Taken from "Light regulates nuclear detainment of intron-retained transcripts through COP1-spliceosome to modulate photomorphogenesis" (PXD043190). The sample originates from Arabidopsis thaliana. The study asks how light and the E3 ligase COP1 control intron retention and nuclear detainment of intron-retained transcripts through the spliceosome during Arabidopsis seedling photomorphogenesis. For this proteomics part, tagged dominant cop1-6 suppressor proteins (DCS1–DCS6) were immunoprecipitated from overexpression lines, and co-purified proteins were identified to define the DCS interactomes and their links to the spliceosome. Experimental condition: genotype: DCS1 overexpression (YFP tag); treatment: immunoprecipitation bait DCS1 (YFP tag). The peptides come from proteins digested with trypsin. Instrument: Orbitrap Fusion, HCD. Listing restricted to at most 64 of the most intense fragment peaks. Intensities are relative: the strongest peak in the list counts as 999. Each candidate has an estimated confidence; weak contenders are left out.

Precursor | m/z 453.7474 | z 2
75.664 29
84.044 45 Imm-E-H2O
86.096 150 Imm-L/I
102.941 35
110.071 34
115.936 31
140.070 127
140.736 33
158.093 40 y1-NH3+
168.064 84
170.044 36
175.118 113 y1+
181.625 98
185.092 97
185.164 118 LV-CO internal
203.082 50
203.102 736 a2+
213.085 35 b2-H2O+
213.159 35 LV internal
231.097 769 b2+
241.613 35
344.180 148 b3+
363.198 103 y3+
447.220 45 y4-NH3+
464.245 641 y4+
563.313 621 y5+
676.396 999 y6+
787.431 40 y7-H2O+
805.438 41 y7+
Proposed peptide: TELVTSTR
Est. probability: 99%
Modifications: none
Formula: C37H67N11O15
Monoisotopic mass: 905.4818 Da
Precursor error: -1.7 ppm
Explained intensity: 87%
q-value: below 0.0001
Observed mass: 905.480 Da
Order taken from the database: S6-T7